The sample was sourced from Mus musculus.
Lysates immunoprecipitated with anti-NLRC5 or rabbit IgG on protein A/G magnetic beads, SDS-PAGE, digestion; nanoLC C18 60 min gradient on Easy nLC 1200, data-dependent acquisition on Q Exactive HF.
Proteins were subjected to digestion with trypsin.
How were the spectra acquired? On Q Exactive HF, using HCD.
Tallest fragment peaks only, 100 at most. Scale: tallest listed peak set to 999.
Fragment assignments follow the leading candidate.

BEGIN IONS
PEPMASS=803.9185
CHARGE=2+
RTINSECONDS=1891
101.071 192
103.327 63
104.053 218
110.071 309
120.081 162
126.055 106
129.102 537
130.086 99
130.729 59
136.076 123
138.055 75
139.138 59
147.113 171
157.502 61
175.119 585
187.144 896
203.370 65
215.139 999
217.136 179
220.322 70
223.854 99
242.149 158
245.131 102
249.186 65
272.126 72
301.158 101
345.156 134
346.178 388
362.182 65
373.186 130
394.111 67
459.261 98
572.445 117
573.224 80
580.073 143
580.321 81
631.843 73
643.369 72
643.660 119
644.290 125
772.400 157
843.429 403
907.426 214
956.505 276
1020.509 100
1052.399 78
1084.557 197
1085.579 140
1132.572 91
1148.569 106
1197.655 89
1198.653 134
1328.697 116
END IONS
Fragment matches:
y1 +R	175.119
y7	907.426
y8 +I	1020.509
y9 +Q	1148.569
b2 +TL	215.139
b3 +M	346.178
b4 +L	459.261
y7-CH4SO	843.429
y10-CH4SO	1197.655
y11-CH4SO	1328.697
a2	187.144
internal-MLQ	373.186
Q immonium	101.071
M immonium	104.053
Leading candidate: TLMLQIAKQEM[+15.9949]ER
Estimated confidence: almost certain
PTMs: oxidation on M11 | Elemental formula: C67H119N19O22S2 | Theoretical neutral mass: 1605.8218 Da | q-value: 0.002 | Protein match: Troponin I, cardiac muscle (Tnni3, P48787) | Position in protein: 52-64 | Order taken from the database: T1-L2, A7-E12